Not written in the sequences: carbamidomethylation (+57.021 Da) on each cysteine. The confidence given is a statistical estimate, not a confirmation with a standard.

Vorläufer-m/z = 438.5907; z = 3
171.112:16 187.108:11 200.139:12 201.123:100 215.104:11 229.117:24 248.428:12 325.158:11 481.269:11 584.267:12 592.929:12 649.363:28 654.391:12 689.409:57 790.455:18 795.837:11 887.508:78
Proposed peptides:
1) VDLVPTWVTRK - 0.90
PTMs: none
Formula: C61H100N16O16
Calculated mass: 1312.7503 Da
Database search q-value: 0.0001
Protein match: Nucleolar GTP-binding protein 2 (ngp-1, Q9XXN4)
Species: Caenorhabditis elegans
Neutral mass: 1312.750 Da
Matched peaks: 187.108 (a2), 215.104 (b2), 689.409 (y5), 790.455 (y6), 887.508 (y7)

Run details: Sample species: Caenorhabditis elegans. Recorded for this sample: material: whole worm lysate, RNA bait pulldown; time: gravid adult; medium: NGM plates with E. coli HB101. Digestion was done with trypsin. The experiment used Q Exactive as its mass spectrometer. Fragment peaks have been charge-reduced to 1+ wherever their charge could be determined.